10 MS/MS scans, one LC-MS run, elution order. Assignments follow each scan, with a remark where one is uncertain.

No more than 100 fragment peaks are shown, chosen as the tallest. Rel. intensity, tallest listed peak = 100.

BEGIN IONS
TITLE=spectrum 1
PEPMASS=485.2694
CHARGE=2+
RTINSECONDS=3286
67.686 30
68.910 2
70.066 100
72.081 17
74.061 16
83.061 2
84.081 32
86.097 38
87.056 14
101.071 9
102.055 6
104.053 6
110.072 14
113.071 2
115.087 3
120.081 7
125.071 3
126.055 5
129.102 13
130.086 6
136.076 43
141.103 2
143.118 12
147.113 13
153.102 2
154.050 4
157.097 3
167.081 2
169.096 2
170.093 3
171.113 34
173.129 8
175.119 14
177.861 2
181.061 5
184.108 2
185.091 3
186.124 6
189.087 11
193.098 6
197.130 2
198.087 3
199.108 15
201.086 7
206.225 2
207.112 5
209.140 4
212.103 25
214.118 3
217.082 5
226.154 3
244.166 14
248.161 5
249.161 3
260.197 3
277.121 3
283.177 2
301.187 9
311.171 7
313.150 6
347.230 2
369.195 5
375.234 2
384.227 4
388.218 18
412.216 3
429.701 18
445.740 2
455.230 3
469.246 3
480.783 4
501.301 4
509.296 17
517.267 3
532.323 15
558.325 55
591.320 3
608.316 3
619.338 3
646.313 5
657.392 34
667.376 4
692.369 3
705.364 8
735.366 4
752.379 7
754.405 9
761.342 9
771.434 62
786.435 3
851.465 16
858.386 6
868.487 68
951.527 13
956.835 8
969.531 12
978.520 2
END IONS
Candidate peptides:
1. TPNVGISGPK, probability 99%
Modified residues: none
Molecular formula: C42H72N12O14
Theoretical neutral mass: 968.5291 Da
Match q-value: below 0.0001
Neutral mass: 968.524 Da
Peaks accounted for:
147.113 → y1
244.166 → y2
301.187 → y3
388.218 → y4
501.301 → y5
558.325 → y6
657.392 → y7
771.434 → y8
868.487 → y9
199.108 → b2
313.150 → b3
412.216 → b4
469.246 → b5
129.102 → y1-H2O
130.086 → y1-NH3
226.154 → y2-H2O
283.177 → y3-H2O
754.405 → y8-NH3
851.465 → y9-NH3
74.061 → a1
171.113 → a2
969.531 → parent
157.097 → internal VG
184.108 → internal PN-CO
186.124 → internal NV-CO
212.103 → internal PN
214.118 → internal NV
311.171 → internal PNV
70.066 → immonium P
72.081 → immonium V
84.081 → immonium K-NH3
86.097 → immonium L/I
87.056 → immonium N

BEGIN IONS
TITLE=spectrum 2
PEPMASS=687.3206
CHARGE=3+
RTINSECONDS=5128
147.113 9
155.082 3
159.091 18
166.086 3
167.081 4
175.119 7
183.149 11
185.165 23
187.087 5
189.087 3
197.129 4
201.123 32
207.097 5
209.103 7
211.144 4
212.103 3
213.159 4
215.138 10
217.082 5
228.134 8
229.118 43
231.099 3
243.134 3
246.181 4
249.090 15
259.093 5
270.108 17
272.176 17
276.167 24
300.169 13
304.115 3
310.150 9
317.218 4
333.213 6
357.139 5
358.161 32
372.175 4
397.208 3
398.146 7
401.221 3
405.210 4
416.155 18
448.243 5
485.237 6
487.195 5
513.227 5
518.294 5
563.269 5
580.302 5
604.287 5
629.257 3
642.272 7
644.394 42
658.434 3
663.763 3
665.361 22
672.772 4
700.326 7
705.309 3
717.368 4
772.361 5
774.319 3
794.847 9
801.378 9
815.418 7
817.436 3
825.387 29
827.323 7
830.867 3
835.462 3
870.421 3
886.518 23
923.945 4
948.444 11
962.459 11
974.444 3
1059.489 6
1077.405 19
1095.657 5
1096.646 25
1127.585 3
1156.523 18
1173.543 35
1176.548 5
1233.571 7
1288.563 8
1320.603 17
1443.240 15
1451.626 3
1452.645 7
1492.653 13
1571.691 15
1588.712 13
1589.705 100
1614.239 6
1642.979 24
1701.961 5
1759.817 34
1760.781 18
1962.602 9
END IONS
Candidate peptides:
1. VEELPGDSGVEFTHDDSVK, probability 99%
Modified residues: none
Molecular formula: C88H134N22O35
Theoretical neutral mass: 2058.9382 Da
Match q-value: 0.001
Neutral mass: 2058.940 Da
Peaks accounted for:
147.113 → y1
246.181 → y2
333.213 → y3
448.243 → y4
563.269 → y5
700.326 → y6
801.378 → y7
948.444 → y8
1176.548 → y10
1233.571 → y11
1320.603 → y12
1492.653 → y14
1589.705 → y15
229.118 → b2
358.161 → b3
1571.691 → y15-H2O
201.123 → a2
270.108 → internal PGD
357.139 → internal PGDS
372.175 → internal EEL
397.208 → internal ELPG
513.227 → internal PGDSGV

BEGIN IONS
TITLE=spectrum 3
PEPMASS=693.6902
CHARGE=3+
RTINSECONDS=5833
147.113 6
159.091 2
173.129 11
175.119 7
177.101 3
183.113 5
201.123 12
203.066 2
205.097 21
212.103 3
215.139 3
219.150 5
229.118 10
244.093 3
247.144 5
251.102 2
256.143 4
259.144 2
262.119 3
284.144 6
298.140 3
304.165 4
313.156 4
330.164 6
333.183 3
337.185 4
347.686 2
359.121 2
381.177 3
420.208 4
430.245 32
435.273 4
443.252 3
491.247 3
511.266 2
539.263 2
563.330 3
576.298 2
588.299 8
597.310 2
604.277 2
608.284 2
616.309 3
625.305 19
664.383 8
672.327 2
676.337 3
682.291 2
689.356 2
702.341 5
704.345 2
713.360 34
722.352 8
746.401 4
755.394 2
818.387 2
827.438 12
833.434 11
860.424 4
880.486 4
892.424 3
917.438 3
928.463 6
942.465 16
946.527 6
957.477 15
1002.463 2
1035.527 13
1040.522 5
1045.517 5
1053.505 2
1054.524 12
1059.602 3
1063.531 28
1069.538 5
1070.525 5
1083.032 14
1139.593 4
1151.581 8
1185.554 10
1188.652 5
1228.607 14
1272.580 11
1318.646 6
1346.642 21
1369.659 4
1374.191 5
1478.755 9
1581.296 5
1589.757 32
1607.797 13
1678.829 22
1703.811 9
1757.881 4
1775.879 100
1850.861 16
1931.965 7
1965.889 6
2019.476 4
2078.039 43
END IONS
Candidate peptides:
1. FGVPAEGRNPPPFPGEPWK, probability 90%
Modified residues: none
Molecular formula: C99H139N25O25
Theoretical neutral mass: 2078.0374 Da
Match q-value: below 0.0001
Neutral mass: 2078.049 Da
Peaks accounted for:
147.113 → y1
430.245 → y3
616.309 → y5
713.360 → y6
860.424 → y7
957.477 → y8
1054.524 → y9
1151.581 → y10
576.298 → y10^2+
1478.755 → y13
1607.797 → y14
1678.829 → y15
1775.879 → y16
1931.965 → y18
205.097 → b2
304.165 → b3
928.463 → b9
1757.881 → y16-H2O
177.101 → a2
212.103 → internal NP
298.140 → internal PAE
381.177 → internal PGEP
625.305 → internal PAEGRN
159.091 → immonium W
Another precursor seems to contribute: LSDQDYTQFIR, 2+, precursor 693.34. Ions: y1 175.119, b2 201.123, y3 435.273, y4 563.330, y6 827.438, y7 942.465, y8 1070.525, y9 1185.554, y10 1272.580

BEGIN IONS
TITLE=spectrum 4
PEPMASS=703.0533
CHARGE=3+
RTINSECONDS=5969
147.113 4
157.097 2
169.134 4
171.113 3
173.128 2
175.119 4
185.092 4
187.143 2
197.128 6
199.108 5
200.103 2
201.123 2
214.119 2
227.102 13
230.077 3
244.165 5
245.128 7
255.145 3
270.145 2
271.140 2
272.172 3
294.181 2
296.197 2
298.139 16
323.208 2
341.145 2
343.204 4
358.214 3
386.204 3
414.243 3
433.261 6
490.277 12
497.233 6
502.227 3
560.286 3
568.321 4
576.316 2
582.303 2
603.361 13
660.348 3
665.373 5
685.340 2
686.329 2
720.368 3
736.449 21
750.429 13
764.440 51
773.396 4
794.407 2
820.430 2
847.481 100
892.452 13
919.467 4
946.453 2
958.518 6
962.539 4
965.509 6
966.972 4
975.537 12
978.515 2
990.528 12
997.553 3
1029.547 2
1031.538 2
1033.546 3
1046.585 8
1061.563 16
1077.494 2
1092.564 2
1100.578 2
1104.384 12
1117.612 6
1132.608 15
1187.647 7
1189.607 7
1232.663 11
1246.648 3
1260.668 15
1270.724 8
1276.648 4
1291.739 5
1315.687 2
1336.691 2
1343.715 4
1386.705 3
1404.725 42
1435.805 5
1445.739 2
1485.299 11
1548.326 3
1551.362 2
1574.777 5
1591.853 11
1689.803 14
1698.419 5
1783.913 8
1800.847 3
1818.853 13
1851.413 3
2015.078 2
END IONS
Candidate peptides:
1. VASRPGPVPEAAQPFLFAPR, probability 99%
Modified residues: none
Molecular formula: C98H151N27O25
Theoretical neutral mass: 2106.1374 Da
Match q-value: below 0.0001
Neutral mass: 2106.138 Da
Peaks accounted for:
175.119 → y1
272.172 → y2
343.204 → y3
490.277 → y4
603.361 → y5
750.429 → y6
847.481 → y7
975.537 → y8
1046.585 → y9
1117.612 → y10
1246.648 → y11
1343.715 → y12
171.113 → b2
414.243 → b4
568.321 → b6
665.373 → b7
764.440 → b8
990.528 → b10
1061.563 → b11
1132.608 → b12
1260.668 → b13
255.145 → y2-NH3
958.518 → y8-NH3
1029.547 → y9-NH3
1100.578 → y10-NH3
736.449 → a8
962.539 → a10
169.134 → internal PV-CO
197.128 → internal PV
199.108 → internal PE-CO
200.103 → internal AQ
227.102 → internal PE
245.128 → internal PF
271.140 → internal AAQ
294.181 → internal PVP
298.139 → internal PEA
358.214 → internal PFL
497.233 → internal PEAAQ
576.316 → internal PFLFA

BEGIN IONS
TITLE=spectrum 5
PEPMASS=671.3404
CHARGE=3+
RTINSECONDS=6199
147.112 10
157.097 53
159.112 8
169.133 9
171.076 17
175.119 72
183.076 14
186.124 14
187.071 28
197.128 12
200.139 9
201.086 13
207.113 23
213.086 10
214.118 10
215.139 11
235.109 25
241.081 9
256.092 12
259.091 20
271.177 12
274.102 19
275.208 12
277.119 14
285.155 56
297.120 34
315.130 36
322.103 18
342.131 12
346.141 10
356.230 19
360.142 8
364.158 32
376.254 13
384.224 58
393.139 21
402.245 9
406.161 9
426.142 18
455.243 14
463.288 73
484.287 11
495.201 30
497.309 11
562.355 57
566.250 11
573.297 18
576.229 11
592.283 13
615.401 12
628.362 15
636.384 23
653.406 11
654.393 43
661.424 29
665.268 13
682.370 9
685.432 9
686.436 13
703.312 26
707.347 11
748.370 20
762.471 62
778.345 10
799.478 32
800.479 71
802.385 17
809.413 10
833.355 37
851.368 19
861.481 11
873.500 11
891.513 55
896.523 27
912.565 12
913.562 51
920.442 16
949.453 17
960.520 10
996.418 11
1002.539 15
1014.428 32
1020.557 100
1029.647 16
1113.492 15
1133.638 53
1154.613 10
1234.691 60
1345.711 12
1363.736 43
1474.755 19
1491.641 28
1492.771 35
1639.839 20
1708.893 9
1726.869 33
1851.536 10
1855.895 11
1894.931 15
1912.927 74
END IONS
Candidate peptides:
1. VGESFEETLEETVVSTKK, probability 99%
Modified residues: none
Molecular formula: C87H142N20O34
Theoretical neutral mass: 2010.9997 Da
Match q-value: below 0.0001
Neutral mass: 2010.999 Da
Peaks accounted for:
147.112 → y1
275.208 → y2
376.254 → y3
463.288 → y4
562.355 → y5
661.424 → y6
762.471 → y7
891.513 → y8
1020.557 → y9
1133.638 → y10
1234.691 → y11
1363.736 → y12
682.370 → y12^2+
1492.771 → y13
1639.839 → y14
1726.869 → y15
1855.895 → y16
1912.927 → y17
157.097 → b2
873.500 → y8-H2O
1002.539 → y9-H2O
1345.711 → y12-H2O
1474.755 → y13-H2O
1894.931 → y17-H2O
256.092 → internal GES-H2O
274.102 → internal GES
342.131 → internal EET-H2O
360.142 → internal EET
406.161 → internal FEE
Another precursor seems to contribute: EANLLNAVIVQR, 2+, precursor 670.39. Ions: y1 175.119, b2 201.086, b3 315.130, y3 402.245, y6 685.432, y7 799.478, y8 912.565

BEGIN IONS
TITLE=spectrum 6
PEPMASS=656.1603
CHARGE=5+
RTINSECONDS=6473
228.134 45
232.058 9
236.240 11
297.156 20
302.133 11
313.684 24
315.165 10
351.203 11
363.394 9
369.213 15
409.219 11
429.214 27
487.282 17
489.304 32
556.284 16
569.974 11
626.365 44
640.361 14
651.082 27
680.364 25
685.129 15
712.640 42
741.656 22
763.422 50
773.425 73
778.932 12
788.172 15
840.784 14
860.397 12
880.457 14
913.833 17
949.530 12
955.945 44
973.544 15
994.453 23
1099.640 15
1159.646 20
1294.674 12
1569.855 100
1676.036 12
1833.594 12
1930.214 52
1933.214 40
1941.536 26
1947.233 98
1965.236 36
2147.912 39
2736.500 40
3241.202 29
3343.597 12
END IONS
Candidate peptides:
1. LNSVQSSERPLFLVHPIEGSITVFHSLAAK, probability 90%
Modified residues: none
Molecular formula: C149H238N40O43
Theoretical neutral mass: 3275.7666 Da
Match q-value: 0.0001
Neutral mass: 3275.765 Da
Peaks accounted for:
489.304 → y5
626.365 → y6
313.684 → y6^2+
773.425 → y7
973.544 → y9
487.282 → y9^2+
680.364 → y13^2+
1569.855 → y15
640.361 → y18^3+
228.134 → b2
315.165 → b3
569.974 → b15^3+
297.156 → b3-H2O
409.219 → internal HSLA

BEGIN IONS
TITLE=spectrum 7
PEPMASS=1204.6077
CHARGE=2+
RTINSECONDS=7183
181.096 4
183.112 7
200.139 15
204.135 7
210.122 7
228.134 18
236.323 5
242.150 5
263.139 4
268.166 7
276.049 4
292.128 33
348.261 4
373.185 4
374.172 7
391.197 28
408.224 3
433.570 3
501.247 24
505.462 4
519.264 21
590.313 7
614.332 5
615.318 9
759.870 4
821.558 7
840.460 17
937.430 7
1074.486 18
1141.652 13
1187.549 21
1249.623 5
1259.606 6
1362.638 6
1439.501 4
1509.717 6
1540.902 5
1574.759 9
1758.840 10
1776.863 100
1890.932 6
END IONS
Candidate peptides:
1. QVYQLPGLFC(cam)YAQHIASIDGK, probability 90%
Modified residues: carbamidomethylation on C10
Molecular formula: C110H166N28O31S
Theoretical neutral mass: 2407.1995 Da
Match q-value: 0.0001
Neutral mass: 2407.201 Da
Peaks accounted for:
204.135 → y2
590.313 → y6
840.460 → y8
1362.638 → y12
1509.717 → y13
1776.863 → y16
228.134 → b2
391.197 → b3
519.264 → b4
1758.840 → y16-H2O
210.122 → b2-H2O
373.185 → b3-H2O
374.172 → b3-NH3
501.247 → b4-H2O
614.332 → b5-H2O
615.318 → b5-NH3
200.139 → a2
242.150 → internal QL
263.139 → internal VY
268.166 → internal LPG
292.128 → internal YQ

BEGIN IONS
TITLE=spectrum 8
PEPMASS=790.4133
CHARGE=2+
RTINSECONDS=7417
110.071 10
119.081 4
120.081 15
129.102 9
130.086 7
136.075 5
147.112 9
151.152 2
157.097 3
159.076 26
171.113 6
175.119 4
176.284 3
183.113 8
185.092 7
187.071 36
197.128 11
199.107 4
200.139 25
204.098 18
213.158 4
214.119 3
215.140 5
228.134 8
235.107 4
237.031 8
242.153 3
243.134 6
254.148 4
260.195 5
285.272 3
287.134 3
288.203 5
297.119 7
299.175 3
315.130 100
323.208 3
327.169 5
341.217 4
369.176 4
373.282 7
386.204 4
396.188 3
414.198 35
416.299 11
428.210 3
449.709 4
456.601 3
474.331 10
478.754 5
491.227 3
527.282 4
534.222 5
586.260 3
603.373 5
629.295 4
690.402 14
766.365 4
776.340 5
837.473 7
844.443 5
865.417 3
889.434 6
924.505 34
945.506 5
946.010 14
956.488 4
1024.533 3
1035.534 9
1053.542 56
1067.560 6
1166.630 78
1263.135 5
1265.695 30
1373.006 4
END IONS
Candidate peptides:
1. DAQVLESFSETLLK, probability 99%
Modified residues: none
Molecular formula: C70H114N16O25
Theoretical neutral mass: 1578.8141 Da
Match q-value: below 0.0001
Neutral mass: 1578.812 Da
Peaks accounted for:
147.112 → y1
260.195 → y2
373.282 → y3
474.331 → y4
603.373 → y5
690.402 → y6
837.473 → y7
924.505 → y8
1053.542 → y9
1166.630 → y10
1265.695 → y11
187.071 → b2
315.130 → b3
414.198 → b4
527.282 → b5
129.102 → y1-H2O
130.086 → y1-NH3
1035.534 → y9-H2O
297.119 → b3-H2O
396.188 → b4-H2O
159.076 → a2
287.134 → a3
386.204 → a4
197.128 → internal TL-H2O
200.139 → internal QV-CO
213.158 → internal VL
215.140 → internal TL
228.134 → internal QV
235.107 → internal SF
243.134 → internal LE
341.217 → internal QVL
120.081 → immonium F

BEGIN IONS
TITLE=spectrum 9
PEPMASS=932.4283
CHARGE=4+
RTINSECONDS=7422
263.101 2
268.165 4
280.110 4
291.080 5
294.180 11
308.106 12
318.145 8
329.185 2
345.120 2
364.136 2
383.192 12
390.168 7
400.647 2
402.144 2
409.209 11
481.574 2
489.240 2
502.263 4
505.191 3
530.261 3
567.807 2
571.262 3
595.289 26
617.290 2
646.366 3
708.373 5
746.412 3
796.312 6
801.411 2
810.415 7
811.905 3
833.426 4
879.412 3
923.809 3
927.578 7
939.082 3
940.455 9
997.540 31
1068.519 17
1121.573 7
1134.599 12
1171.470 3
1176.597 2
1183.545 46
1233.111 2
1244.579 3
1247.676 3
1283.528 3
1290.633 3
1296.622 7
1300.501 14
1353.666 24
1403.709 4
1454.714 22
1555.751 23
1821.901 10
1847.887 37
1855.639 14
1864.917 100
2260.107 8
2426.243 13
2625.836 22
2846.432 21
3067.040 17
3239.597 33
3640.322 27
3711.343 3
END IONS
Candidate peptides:
1. GQFGDSGFDPYEPAVDFFSGDIMIHPVTNRPADK, probability 60%
Neutral mass: 3725.684 Da
Peaks accounted for:
801.411 → y7
997.540 → y9
1134.599 → y10
567.807 → y10^2+
1247.676 → y11
746.412 → y13^2+
796.312 → b8
1171.470 → b11
1300.501 → b12
1121.573 → y20-NH3^2+
Another precursor seems to contribute: FC(cam)TTGIDGAMTIWDFK, 2+, precursor 931.93. Ions: y2 294.180, b2 308.106, y3 409.209, y4 595.289, y5 708.373, y7 940.455, y9 1068.519, y10 1183.545, y11 1296.622, y14 1555.751

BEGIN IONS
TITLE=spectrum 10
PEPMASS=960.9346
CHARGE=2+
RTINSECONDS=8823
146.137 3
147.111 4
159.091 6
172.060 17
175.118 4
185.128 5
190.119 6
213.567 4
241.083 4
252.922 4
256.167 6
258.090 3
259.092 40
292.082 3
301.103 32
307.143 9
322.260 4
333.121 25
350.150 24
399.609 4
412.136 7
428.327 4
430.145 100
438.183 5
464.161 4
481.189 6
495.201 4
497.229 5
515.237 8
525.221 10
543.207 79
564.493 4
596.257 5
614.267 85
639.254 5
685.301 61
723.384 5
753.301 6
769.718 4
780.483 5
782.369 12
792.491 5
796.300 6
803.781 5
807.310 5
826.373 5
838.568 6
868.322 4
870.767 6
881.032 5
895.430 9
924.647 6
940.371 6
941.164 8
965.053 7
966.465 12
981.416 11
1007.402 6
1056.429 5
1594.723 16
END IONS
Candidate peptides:
1. (ac)-VDDELGALVVDNGSGMC(cam)K, probability 90%
Modified residues: acetylation on the N-terminus and carbamidomethylation on C17
Molecular formula: C78H129N21O31S2
Theoretical neutral mass: 1919.8605 Da
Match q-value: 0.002
Neutral mass: 1919.855 Da
Peaks accounted for:
147.111 → y1
307.143 → y2
438.183 → y3
495.201 → y4
639.254 → y6
753.301 → y7
868.322 → y8
614.267 → b5
525.221 → y10-NH3^2+
596.257 → b5-H2O

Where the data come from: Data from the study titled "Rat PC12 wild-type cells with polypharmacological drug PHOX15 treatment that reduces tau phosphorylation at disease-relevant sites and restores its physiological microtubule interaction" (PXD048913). organism=Rattus norvegicus. Cleaved with trypsin. Recorded on Q Exactive.